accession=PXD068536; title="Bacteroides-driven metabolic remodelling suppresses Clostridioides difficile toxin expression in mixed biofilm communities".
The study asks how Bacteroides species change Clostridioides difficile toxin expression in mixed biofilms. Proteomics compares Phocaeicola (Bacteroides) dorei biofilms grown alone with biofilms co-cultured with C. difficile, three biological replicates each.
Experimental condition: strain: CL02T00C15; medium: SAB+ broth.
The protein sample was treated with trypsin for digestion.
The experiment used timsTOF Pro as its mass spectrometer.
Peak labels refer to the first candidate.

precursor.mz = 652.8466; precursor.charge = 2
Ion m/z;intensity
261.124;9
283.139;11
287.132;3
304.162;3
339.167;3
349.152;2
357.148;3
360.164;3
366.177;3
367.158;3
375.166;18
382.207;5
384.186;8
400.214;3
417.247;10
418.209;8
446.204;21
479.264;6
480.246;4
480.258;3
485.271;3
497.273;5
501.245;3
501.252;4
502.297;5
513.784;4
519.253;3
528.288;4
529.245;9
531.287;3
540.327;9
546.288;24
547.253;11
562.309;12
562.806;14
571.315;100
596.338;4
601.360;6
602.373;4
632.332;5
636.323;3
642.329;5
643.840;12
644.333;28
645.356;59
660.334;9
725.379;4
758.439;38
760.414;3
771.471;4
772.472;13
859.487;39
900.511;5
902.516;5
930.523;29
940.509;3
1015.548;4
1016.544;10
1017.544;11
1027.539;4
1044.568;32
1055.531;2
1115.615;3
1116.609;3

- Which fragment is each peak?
  b2: 261.124
internal-PNA: 283.139
y2-NH3: 287.132
y2: 304.162
b3: 375.166
internal-PNAT: 384.186
y3-NH3: 400.214
y3: 417.247
a4: 418.209
b4: 446.204
internal-PNATI: 497.273
y9-H2O^2: 513.784
a5: 519.253
b5-H2O: 529.245
y4: 546.288
b5: 547.253
y10-H2O^2: 562.309
y10-NH3^2: 562.806
y10^2: 571.315
internal-PNATIV: 596.338
b6-H2O: 642.329
precursor-H2O^2: 643.840
precursor-NH3^2: 644.333
y5: 645.356
b6: 660.334
y6: 758.439
y7: 859.487
y8: 930.523
y9-NH3: 1027.539
y9: 1044.568

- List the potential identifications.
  {"YPNATIVEIER": "firm, 99%"}

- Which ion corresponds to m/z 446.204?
  m/z 446.204 is labelled b4, which refers to the first 4 residues (YPNA), charge 1+.

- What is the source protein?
  Putative beta-lactamase-inhibitor-like PepSY-like domain-containing protein (E1I98_17580, A0A4R4GDZ2), residues 185 to 195 (not unique: other genes encoding it, 5).

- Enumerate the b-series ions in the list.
  b2, b3, b4, b5 and b6.